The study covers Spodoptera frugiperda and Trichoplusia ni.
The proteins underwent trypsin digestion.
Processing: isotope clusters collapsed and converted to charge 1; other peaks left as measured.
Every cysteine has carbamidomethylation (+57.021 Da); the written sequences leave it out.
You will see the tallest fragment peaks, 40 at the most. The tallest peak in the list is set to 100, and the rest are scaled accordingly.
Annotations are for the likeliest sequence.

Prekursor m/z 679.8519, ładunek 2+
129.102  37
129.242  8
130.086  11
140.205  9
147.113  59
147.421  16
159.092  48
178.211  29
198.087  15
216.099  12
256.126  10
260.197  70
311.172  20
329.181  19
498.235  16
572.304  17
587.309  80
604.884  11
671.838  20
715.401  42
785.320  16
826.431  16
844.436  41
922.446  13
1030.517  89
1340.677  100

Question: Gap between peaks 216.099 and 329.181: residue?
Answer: The residue matching the gap of 113.082 is leucine or isoleucine (L/I), residue mass 113.084.

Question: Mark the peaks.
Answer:
147.11 → y1
260.20 → y2
587.31 → y5
715.40 → y6
844.44 → y7
1030.52 → y8
572.30 → y9++
216.10 → b2
329.18 → b3
129.10 → y1-H2O
130.09 → y1-NH3
826.43 → y7-H2O
198.09 → b2-H2O
311.17 → b3-H2O
498.24 → b4-NH3
159.09 → immonium W

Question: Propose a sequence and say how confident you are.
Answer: QSLWEKPDDLK 0.99

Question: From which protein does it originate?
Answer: Pre-mRNA-processing factor 40 homolog A (LOC118281591, A0A9R0DK36, Spodoptera frugiperda), residues 121 to 131; it is shared, with other genes numbering 2.

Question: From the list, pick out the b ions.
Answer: b2 and b3.

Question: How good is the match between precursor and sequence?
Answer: We calculate m/z 679.8512, so the error is +1.1 ppm.

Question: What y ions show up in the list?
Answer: y1, y2, y5, y6, y7, y8 and y9.